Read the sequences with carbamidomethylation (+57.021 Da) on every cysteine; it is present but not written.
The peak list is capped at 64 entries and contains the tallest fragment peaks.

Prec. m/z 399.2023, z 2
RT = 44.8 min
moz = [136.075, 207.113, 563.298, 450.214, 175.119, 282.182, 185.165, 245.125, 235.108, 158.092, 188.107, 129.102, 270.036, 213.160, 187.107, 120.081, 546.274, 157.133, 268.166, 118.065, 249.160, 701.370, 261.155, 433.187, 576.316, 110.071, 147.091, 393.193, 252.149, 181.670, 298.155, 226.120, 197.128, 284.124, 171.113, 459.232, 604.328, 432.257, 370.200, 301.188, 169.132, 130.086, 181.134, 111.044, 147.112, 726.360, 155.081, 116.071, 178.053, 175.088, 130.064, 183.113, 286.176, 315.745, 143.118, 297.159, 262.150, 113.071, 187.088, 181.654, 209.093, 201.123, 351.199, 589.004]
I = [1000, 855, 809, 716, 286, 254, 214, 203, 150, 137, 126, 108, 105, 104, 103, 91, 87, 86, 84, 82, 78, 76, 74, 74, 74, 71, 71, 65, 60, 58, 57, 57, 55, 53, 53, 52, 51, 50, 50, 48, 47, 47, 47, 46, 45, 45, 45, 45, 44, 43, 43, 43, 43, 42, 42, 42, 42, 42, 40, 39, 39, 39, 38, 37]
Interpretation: AYLGMSR, probability 0.99
Modified residues: none
Elemental formula: C34H56N10O10S
Calculated monoisotopic mass: 796.3902 Da
Precursor mass error: -0.1 ppm
Share of listed intensity explained: 58%
Bond coverage: 6 of 6
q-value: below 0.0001
From protein: Possible oxidoreductase (Rv0161, O07406)
Position in protein: 415-421
Protein's organism: Mycobacterium tuberculosis
Measured neutral mass: 796.390 Da
Residues the ladder does not order: none
What each peak is:
Imm-Y 136.075
LG-CO internal 143.118
y1-NH3 158.092
LG internal 171.113
y1 175.119
a2 207.113
b2 235.108
y2-NH3 245.125
y2 262.150
y3 393.193
y4-NH3 433.187
y4 450.214
y5-NH3 546.274
y5 563.298
y6 726.360

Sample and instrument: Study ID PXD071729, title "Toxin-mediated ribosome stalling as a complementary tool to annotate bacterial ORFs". The sample under study is from Mycobacterium tuberculosis H37Rv. Protease: trypsin. Analysis was carried out on Orbitrap Eclipse.